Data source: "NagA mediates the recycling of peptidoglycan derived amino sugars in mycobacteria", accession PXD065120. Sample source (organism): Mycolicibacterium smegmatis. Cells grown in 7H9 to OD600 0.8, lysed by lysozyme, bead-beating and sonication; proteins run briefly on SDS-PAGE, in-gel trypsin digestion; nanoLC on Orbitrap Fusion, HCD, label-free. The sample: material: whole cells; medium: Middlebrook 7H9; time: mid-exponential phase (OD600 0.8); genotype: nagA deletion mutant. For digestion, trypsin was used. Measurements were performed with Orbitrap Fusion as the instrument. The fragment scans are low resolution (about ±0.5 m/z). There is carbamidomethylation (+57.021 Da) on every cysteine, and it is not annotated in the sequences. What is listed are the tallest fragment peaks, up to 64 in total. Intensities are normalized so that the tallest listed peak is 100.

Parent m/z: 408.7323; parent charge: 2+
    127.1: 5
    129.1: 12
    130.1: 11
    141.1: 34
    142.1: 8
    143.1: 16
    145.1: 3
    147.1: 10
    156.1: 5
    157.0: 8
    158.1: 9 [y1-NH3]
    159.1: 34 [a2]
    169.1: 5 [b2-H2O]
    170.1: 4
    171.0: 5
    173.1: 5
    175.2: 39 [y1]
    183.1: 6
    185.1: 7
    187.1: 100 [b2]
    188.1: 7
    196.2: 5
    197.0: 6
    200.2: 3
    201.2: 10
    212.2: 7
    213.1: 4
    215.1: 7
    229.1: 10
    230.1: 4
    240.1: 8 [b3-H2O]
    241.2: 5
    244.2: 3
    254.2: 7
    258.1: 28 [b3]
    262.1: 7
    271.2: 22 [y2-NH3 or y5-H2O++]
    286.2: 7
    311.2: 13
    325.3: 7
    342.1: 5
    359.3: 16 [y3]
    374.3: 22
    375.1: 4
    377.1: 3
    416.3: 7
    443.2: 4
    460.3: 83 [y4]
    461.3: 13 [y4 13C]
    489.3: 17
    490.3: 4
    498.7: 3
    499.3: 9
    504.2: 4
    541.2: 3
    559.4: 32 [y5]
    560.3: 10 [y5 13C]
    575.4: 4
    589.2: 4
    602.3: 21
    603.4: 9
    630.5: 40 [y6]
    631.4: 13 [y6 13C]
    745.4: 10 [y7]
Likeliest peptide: ADAVTAIR
Estimated probability: 0.99
Molecular formula: C34H61N11O12; Monoisotopic mass: 815.4501 Da; Mass error: -0.1 ppm; Matched intensity: 55%; From protein: Enoyl-CoA hydratase EchA3 (echA3, I7G5A7); Species: Mycolicibacterium smegmatis